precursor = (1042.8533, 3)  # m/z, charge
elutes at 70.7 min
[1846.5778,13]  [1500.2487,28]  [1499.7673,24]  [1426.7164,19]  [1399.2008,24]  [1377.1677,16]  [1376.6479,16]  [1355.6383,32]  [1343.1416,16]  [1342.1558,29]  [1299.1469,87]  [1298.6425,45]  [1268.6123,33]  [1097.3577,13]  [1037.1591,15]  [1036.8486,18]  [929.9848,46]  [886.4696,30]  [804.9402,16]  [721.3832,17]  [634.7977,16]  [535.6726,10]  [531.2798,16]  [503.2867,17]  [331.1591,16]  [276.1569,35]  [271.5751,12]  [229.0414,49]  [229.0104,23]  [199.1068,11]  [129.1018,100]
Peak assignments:
b(2)-NH3 199.1068
y(2) 276.1569
b(3) 331.1591
a(5) 503.2867
b(5) 531.2798
y(12)++ 634.7977
y(7) 721.3832
b(15)++ 804.9402
b(16)++ 886.4696
b(17)++ 929.9848
precursor-H2O+++ 1036.8486
precursor-NH3+++ 1037.1591
y(12) 1268.6123
y(24)++ 1298.6425
y(24)++ isotope 1299.1469
y(25)++ 1342.1558
y(13) 1355.6383
b(26)++ 1376.6479
Possible identities:
1. KSDISPLTPRESSPLYSPTFSDSTSAVKE - probable, 90%
Calculated monoisotopic mass: 3125.5405 Da; Precursor mass error: -0.8 ppm; Explained intensity: 59%; Backbone bonds with an ion: 9 of 28; Protein: Microtubule-associated protein 1B (MAP1B, P46821); Protein's organism: Homo sapiens; Measured neutral mass: 3125.538 Da; Stretches of unproven order: K1-D3, P6-L15, P18-D22, S23-A26, K28-E29

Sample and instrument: The origin of the sample is Homo sapiens. Recorded for this sample: material: frontal cortex; clinical group: Alzheimer's disease. The peptides result from digestion with Lys-N. Acquisition: HCD on Orbitrap Eclipse.